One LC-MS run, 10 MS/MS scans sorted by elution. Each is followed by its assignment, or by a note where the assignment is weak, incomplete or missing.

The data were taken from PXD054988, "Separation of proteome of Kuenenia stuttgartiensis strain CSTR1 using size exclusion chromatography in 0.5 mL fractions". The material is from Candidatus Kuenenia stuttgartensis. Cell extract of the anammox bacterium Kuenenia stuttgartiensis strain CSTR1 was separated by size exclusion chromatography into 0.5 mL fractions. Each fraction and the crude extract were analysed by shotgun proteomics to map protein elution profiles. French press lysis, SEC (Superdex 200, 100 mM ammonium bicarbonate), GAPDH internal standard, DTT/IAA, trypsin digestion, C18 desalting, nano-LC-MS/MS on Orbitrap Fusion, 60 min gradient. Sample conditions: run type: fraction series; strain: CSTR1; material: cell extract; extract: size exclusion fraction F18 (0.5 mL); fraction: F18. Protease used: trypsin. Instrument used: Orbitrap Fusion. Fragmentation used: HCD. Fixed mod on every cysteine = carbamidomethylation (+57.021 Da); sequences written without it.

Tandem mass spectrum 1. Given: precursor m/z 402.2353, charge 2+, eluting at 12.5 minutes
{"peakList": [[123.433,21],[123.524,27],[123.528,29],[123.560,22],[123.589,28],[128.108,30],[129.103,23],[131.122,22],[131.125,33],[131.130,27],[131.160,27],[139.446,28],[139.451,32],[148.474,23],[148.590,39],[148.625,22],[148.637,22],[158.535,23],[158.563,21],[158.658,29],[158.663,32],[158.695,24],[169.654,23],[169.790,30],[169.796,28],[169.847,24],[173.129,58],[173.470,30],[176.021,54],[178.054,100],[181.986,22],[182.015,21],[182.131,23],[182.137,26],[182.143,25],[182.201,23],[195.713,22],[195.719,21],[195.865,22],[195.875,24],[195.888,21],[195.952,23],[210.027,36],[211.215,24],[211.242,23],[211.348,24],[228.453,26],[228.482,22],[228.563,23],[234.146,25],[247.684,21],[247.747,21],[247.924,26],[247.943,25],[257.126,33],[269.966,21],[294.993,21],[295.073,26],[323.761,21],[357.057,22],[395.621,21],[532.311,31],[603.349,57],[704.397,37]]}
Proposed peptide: VTAGQLSK (strong, 90%)
Explained peaks: y2 at 234.146; y5 at 532.311; y6 at 603.349; y7 at 704.397; y1-H2O at 129.103; a2 at 173.129

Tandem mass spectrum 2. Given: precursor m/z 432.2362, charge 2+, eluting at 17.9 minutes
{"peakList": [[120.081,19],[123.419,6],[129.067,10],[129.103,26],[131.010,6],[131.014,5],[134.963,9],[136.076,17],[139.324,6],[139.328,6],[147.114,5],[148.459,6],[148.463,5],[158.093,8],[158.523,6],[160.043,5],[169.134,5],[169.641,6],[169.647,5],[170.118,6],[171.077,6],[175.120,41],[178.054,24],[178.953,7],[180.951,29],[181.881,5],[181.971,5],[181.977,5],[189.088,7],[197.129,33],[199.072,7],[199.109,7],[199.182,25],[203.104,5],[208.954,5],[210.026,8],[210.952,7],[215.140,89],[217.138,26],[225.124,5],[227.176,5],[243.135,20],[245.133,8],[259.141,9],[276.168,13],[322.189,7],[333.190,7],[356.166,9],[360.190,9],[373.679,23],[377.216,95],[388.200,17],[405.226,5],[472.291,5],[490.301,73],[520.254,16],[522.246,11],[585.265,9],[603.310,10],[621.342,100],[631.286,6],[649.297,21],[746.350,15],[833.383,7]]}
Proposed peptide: EIMITTR (very strong, 99%)
Explained peaks: y1 at 175.120; y2 at 276.168; y3 at 377.216; y4 at 490.301; y5 at 621.342; b2 at 243.135; y1-NH3 at 158.093; y2-NH3 at 259.141; y3-NH3 at 360.190; y4-H2O at 472.291; b2-H2O at 225.124; b3-H2O at 356.166; a2 at 215.140; int. TT at 203.104; int. IM-CO at 217.138; int. IM at 245.133

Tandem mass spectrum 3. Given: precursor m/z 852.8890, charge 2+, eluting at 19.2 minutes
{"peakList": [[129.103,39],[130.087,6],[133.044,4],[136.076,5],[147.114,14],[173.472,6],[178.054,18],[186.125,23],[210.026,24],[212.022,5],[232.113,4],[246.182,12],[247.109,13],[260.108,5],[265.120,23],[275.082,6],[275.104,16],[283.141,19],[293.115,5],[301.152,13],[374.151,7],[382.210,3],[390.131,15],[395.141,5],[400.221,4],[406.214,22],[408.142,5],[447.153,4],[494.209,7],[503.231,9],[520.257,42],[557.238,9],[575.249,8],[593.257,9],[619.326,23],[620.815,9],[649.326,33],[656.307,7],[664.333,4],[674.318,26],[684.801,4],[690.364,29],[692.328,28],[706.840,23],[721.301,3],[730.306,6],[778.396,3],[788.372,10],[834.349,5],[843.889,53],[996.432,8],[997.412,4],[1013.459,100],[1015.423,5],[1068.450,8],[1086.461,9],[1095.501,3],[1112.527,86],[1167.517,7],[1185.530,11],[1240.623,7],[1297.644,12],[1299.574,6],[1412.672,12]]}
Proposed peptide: EYDGKVCYAVNCVK (very strong, 99%)
Explained peaks: y1 at 147.114; y2 at 246.182; y3 at 406.214; y4 at 520.257; y5 at 619.326; y6 at 690.364; y8 at 1013.459; y9 at 1112.527; y10 at 1240.623; y10^2+ at 620.815; y11 at 1297.644; y11^2+ at 649.326; y12 at 1412.672; y12^2+ at 706.840; y13^2+ at 788.372; b2 at 293.115; b3 at 408.142; b5 at 593.257; b6 at 692.328; b8 at 1015.423; b9 at 1086.461; b10 at 1185.530; b11 at 1299.574; b12^2+ at 730.306; y1-H2O at 129.103; y1-NH3 at 130.087; y4-NH3 at 503.231; y8-NH3 at 996.432; y9-NH3 at 1095.501; b2-H2O at 275.104; b3-H2O at 390.131; b4-H2O at 447.153; b5-H2O at 575.249; b6-H2O at 674.318; b7-H2O at 834.349; b8-H2O at 997.412; b9-H2O at 1068.450; b10-H2O at 1167.517; b12-H2O^2+ at 721.301; a2 at 265.120; a6 at 664.333; p-H2O^2+ at 843.889; int. GK at 186.125; int. VC-CO at 232.113; int. VC at 260.108; int. NC at 275.082; int. DGK at 301.152; int. VNC at 374.151; int. CYA at 395.141; int. DGKV at 400.221; int. VCYA at 494.209; immonium C(cam) at 133.044; immonium Y at 136.076

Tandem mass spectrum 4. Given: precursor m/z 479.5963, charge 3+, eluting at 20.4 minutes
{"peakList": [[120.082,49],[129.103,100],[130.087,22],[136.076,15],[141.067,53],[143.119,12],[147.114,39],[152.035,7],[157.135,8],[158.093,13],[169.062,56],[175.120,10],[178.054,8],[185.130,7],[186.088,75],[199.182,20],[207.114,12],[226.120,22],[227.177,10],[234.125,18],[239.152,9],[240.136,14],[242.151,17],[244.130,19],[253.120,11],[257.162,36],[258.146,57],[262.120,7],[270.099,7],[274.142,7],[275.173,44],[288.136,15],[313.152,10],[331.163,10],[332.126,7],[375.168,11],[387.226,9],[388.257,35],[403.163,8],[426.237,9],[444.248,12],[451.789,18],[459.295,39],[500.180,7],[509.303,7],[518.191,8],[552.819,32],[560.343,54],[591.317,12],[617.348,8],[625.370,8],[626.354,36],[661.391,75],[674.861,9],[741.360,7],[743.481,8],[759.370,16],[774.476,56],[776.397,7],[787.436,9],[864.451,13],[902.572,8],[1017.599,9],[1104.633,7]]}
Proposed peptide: ANFSDKLTTAIQK (very strong, 99%)
Explained peaks: y1 at 147.114; y2 at 275.173; y3 at 388.257; y4 at 459.295; y5 at 560.343; y6 at 661.391; y7 at 774.476; y8 at 902.572; y8^2+ at 451.789; y9 at 1017.599; y9^2+ at 509.303; y10 at 1104.633; y10^2+ at 552.819; y11^2+ at 626.354; b2 at 186.088; b7 at 776.397; y1-H2O at 129.103; y1-NH3 at 130.087; y2-H2O at 257.162; y2-NH3 at 258.146; y11-H2O^2+ at 617.348; y12-NH3^2+ at 674.861; b2-NH3 at 169.062; b4-NH3 at 403.163; b5-NH3 at 518.191; b7-NH3 at 759.370; a2 at 158.093; int. AI-CO at 157.135; int. AI at 185.130; int. NF-CO at 234.125; int. IQ at 242.151; int. DK at 244.130; int. NF at 262.120; int. TTA at 274.142; int. SDK-H2O at 313.152; int. SDK at 331.163; int. LTTA at 387.226; int. SDKL at 444.248; immonium F at 120.082

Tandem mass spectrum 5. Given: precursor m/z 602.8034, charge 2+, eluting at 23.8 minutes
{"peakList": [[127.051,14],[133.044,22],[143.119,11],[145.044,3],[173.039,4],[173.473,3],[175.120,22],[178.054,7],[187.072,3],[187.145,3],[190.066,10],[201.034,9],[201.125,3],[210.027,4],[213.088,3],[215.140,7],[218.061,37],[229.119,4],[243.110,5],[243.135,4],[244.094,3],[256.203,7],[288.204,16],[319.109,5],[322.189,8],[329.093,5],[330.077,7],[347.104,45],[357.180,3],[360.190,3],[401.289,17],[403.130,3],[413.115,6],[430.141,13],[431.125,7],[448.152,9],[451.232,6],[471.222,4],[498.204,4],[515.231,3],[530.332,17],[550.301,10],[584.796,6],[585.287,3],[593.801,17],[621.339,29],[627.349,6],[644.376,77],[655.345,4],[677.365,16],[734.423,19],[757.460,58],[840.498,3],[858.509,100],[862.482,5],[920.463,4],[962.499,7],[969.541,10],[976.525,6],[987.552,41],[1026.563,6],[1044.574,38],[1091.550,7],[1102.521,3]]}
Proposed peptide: CGETLNEILR (very strong, 99%)
Explained peaks: y1 at 175.120; y2 at 288.204; y3 at 401.289; y4 at 530.332; y5 at 644.376; y6 at 757.460; y7 at 858.509; y8 at 987.552; y9 at 1044.574; b2 at 218.061; b3 at 347.104; b4 at 448.152; y5-NH3 at 627.349; y7-H2O at 840.498; y8-H2O at 969.541; y9-H2O at 1026.563; b3-H2O at 329.093; b4-H2O at 430.141; a1 at 133.044; a2 at 190.066; a3 at 319.109; p-H2O^2+ at 593.801; int. GE at 187.072; int. TL-CO at 187.145; int. TL at 215.140; int. EI at 243.135; int. NE at 244.094; int. LNE at 357.180

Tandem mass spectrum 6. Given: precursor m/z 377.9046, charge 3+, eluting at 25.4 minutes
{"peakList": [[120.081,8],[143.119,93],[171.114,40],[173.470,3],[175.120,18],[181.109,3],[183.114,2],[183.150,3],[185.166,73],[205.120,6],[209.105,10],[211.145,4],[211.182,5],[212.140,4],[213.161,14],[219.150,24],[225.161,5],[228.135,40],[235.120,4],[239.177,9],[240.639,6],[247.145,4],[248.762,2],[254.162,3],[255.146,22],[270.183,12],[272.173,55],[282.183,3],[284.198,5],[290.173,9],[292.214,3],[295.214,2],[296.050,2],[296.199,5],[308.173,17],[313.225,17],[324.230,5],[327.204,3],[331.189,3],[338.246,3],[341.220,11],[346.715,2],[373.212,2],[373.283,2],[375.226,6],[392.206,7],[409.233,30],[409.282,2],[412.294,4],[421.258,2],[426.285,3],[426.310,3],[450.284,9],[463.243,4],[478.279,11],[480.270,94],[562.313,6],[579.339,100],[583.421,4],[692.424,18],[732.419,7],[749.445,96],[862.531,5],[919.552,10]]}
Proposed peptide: VLGLGLVAHPR (very strong, 99%)
Explained peaks: y1 at 175.120; y2 at 272.173; y3 at 409.233; y3^2+ at 205.120; y4 at 480.270; y4^2+ at 240.639; y5 at 579.339; y5^2+ at 290.173; y6 at 692.424; y6^2+ at 346.715; y7 at 749.445; y7^2+ at 375.226; y8 at 862.531; y9 at 919.552; b2 at 213.161; b3 at 270.183; y2-H2O at 254.162; y2-NH3 at 255.146; y3-NH3 at 392.206; y4-NH3 at 463.243; y5-NH3 at 562.313; y7-NH3 at 732.419; a2 at 185.166; int. LG-CO at 143.119; int. LG at 171.114; int. AH-CO at 181.109; int. AH at 209.105; int. GLG at 228.135; int. HP at 235.120; int. LGL at 284.198; int. VAH at 308.173; int. LGLG at 341.220; int. LVAH at 421.258

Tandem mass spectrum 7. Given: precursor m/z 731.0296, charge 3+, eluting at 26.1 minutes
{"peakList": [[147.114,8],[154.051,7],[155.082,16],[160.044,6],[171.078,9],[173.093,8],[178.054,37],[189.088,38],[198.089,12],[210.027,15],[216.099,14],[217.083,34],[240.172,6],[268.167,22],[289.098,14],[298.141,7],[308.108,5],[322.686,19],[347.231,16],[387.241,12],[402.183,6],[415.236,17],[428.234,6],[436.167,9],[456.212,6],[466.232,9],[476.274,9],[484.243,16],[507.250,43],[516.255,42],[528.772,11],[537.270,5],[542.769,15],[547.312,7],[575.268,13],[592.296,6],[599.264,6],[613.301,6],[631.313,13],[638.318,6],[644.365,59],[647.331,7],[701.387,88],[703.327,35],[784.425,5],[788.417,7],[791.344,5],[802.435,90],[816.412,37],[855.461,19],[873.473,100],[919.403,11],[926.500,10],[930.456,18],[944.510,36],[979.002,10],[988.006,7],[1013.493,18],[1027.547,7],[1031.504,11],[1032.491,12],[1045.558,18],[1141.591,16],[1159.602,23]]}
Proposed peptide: SEPGLFCQINTAATGPAETVK (very strong, 99%)
Explained peaks: y1 at 147.114; y3 at 347.231; y4 at 476.274; y5 at 547.312; y6 at 644.365; y6^2+ at 322.686; y7 at 701.387; y8 at 802.435; y9 at 873.473; y10 at 944.510; y11 at 1045.558; y12 at 1159.602; y19^2+ at 988.006; b2 at 217.083; b5 at 484.243; b6 at 631.313; b7 at 791.344; b8 at 919.403; b9 at 1032.491; y8-H2O at 784.425; y9-H2O at 855.461; y9-H2O^2+ at 428.234; y10-H2O at 926.500; y11-H2O at 1027.547; y12-H2O at 1141.591; y19-H2O^2+ at 979.002; b5-H2O at 466.232; b6-H2O at 613.301; a2 at 189.088; int. PG at 155.082; int. TA at 173.093; int. NT-H2O at 198.089; int. NT at 216.099; int. PGL at 268.167; int. CQ at 289.098; int. PAE at 298.141; int. FC at 308.108; int. CQI at 402.183; int. PGLF at 415.236; int. FCQ at 436.167; int. PGLFC at 575.268; int. PGLFCQ at 703.327

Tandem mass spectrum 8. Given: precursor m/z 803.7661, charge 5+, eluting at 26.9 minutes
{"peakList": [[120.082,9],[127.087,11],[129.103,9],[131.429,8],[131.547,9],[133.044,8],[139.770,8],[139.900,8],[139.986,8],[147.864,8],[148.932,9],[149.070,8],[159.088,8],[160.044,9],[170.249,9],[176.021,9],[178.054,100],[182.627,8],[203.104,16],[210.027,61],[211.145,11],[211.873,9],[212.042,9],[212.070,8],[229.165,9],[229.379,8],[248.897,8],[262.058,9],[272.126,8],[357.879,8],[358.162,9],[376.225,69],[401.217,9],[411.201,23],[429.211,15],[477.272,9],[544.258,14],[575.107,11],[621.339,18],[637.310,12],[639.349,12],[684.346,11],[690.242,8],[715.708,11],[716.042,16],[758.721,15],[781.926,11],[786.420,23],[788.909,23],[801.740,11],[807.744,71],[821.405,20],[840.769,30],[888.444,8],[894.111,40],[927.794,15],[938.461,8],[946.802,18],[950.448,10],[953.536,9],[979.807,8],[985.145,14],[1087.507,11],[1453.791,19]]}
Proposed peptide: VGDEECTTGNNGTCVFELRPGTYAISVHEHGGQSAHK (strong, 90%)
Explained peaks: y7 at 684.346; y8 at 821.405; y9 at 950.448; y10 at 1087.507; y10^2+ at 544.258; y12^2+ at 637.310; y18^2+ at 938.461; y20^3+ at 715.708; y21^3+ at 758.721; y22^3+ at 807.744; y23^3+ at 840.769; y24^3+ at 894.111; y25^3+ at 927.794; y26^3+ at 946.802; b3 at 272.126; b6 at 690.242; a2 at 129.103; immonium F at 120.082; immonium C(cam) at 133.044; y20^3+ 13C at 716.042

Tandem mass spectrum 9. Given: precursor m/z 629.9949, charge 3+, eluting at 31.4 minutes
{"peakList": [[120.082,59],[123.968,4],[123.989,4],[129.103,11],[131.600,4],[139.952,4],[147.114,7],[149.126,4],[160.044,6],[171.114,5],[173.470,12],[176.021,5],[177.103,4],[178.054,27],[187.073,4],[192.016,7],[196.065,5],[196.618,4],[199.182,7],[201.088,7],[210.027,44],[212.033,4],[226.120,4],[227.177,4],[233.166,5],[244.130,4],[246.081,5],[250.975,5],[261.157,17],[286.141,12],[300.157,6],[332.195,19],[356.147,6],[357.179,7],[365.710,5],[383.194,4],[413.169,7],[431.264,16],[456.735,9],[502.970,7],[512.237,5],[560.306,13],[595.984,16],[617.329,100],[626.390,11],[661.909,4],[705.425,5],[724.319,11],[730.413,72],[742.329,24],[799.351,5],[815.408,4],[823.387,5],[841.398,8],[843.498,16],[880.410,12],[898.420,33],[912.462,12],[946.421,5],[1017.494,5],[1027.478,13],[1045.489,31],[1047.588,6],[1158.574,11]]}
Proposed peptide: VGPEETEVGFIIGEVANK (very strong, 99%)
Explained peaks: y1 at 147.114; y2 at 261.157; y3 at 332.195; y4 at 431.264; y5 at 560.306; y6 at 617.329; y7 at 730.413; y7^2+ at 365.710; y8 at 843.498; y10 at 1047.588; b4 at 383.194; b5 at 512.237; b7 at 742.329; b8 at 841.398; b9 at 898.420; b10 at 1045.489; b11 at 1158.574; y2-NH3 at 244.130; b7-H2O at 724.319; b8-H2O at 823.387; b9-H2O at 880.410; b10-H2O at 1027.478; a2 at 129.103; a10 at 1017.494; int. IG at 171.114; int. GE at 187.073; int. II-CO at 199.182; int. II at 227.177; int. EVG at 286.141; int. IGE at 300.157; int. PEE at 356.147; int. GEVA at 357.179; int. GPEE at 413.169; immonium F at 120.082

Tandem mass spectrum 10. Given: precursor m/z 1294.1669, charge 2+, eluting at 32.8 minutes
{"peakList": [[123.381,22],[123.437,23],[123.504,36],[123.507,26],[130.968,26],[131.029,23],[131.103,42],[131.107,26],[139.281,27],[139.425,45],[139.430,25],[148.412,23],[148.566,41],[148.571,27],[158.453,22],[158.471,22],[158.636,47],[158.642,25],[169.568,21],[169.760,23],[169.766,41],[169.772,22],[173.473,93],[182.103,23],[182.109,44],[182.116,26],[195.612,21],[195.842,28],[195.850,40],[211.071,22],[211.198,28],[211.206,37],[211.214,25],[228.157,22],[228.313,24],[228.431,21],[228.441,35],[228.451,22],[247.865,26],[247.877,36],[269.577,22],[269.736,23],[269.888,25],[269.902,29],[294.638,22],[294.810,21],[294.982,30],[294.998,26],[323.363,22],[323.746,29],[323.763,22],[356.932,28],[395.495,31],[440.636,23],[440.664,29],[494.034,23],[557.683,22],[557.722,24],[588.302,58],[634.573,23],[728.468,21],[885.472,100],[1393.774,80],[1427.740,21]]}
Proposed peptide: VYEFNAEEIVPQVALPSLPENTK (weak, 60%)
Explained peaks: y5 at 588.302; y8 at 885.472; y13 at 1393.774